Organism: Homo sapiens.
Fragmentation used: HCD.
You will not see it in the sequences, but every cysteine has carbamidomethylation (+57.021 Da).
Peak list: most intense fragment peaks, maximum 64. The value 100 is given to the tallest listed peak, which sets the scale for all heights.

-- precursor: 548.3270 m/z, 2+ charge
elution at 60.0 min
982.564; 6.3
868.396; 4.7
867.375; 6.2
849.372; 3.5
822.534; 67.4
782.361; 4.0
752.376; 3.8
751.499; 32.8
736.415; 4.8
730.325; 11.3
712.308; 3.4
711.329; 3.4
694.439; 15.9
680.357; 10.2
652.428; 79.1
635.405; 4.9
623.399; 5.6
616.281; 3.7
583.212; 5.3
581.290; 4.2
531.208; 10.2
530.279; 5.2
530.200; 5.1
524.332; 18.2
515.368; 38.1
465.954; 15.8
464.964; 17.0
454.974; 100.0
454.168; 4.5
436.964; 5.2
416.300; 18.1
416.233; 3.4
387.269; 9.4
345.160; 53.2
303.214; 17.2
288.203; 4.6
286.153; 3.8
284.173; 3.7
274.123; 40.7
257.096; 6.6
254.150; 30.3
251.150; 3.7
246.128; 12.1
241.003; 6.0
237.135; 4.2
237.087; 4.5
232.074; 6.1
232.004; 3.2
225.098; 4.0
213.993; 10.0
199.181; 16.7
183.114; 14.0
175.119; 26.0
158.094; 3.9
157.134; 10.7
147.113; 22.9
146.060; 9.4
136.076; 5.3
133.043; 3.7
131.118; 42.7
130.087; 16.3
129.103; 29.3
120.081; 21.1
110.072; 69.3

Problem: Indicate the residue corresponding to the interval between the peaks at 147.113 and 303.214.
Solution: The spacing comes out at 156.101. That corresponds to arginine (R), residue mass 156.101.

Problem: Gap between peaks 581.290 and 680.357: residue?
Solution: gap=99.067; residue=valine (V); residue mass=99.068

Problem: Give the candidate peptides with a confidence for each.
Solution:
1. LCAVHVIRK [99%]

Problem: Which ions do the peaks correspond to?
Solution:
147.11 y1
303.21 y2
416.30 y3
515.37 y4
652.43 y5
751.50 y6
822.53 y7
982.56 y8
274.12 b2
345.16 b3
581.29 b5
680.36 b6
129.10 y1-H2O
130.09 y1-NH3
635.41 y5-NH3
246.13 a2
232.07 int(CA)
237.14 int(VH)
110.07 Imm-H
133.04 Imm-C(cam)

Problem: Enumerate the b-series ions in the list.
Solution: b2, b3, b5 and b6.

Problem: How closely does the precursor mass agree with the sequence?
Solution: Compared with the calculated m/z (548.3264), the error amounts to +1.1 ppm.

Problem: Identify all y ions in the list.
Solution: y1, y2, y3, y4, y5, y6, y7 and y8.